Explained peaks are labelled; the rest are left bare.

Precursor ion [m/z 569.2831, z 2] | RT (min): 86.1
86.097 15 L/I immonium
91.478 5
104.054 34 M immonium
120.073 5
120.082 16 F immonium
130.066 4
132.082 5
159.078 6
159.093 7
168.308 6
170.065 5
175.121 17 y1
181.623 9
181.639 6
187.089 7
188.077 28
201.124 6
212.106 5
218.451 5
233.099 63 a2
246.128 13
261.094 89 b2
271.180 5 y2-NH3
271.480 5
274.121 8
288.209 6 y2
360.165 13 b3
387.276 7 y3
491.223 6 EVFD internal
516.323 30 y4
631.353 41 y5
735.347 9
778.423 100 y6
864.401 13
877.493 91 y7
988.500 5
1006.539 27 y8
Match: MEVFDEVLR
Assignment confidence: near certain, 99%
Runners-up: none
Elemental formula: C50H80N12O16S
Error: -1.7 ppm
Share of listed intensity explained: 77%
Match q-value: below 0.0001
Order not fixed by the main ion series: none

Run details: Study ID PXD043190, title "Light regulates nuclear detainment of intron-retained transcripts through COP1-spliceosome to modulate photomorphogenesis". Taxonomy: Arabidopsis thaliana. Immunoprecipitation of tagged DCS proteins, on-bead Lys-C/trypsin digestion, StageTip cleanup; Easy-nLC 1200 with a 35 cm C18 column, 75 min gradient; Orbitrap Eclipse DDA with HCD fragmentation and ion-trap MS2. Sample conditions: genotype: DCS2 overexpression (YFP tag); treatment: immunoprecipitation bait DCS2 (YFP tag). Proteins were cut into peptides with trypsin. Frag. method: HCD.